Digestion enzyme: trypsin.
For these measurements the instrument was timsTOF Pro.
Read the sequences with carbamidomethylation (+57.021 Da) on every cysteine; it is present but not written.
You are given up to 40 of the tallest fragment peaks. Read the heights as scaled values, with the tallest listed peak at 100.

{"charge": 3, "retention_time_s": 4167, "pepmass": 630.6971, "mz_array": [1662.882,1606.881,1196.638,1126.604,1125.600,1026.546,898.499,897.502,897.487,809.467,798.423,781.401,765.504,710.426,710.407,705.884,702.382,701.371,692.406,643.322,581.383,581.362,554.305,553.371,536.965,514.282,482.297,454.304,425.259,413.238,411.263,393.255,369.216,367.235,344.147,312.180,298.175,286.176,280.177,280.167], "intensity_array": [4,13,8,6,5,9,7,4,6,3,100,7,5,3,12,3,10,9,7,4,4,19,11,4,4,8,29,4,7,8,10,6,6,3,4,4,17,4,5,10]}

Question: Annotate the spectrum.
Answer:
312.180,y2
425.259,y3
554.305,y4
701.371,y5
798.423,y6
897.487,y7
1026.546,y8
1125.600,y9
1196.638,y10
705.884,y12(2+)
1606.881,y14
581.362,b6
781.401,y6-NH3
553.371,a6
286.176,internal TIA
298.175,internal PVT
413.238,internal IAVE
482.297,internal PVTIA
1126.604,y9 iso1

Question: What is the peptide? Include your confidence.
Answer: {"ALVPVTIAVEVPFELHR": "99%"}

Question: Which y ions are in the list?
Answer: y2, y3, y4, y5, y6, y7, y8, y9, y10, y12 and y14.